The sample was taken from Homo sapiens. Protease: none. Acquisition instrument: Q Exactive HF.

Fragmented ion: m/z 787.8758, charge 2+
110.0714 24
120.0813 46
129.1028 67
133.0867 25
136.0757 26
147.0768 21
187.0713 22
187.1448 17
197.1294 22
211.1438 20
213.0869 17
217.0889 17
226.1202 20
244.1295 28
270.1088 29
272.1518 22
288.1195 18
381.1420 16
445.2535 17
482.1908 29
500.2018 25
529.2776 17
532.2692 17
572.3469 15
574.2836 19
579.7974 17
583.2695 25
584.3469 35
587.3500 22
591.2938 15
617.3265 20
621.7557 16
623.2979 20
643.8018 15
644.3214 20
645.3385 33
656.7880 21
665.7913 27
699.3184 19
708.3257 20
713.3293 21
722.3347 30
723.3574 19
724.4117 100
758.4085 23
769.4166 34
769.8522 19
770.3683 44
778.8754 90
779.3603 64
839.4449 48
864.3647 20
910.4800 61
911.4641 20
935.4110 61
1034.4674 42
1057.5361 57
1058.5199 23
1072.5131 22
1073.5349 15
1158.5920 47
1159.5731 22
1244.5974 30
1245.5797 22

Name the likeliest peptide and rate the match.
EGTETFADHREGIL
How sure: 99%

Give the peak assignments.
724.41 y6
778.88 precursor-H2O 2+
779.36 precursor-NH3 2+
910.48 y8
1057.54 y9
839.44 y7
1158.59 y10
120.08 Imm-F
722.33 b13 2+
270.11 b3-H2O
665.79 b12 2+
500.20 b5-H2O
110.07 Imm-H
187.07 b2
587.35 y5
656.79 b12-H2O 2+
713.33 b13-H2O 2+
644.32 y11 2+
723.36 y13 2+
288.12 b3
579.80 y10 2+
529.28 y9 2+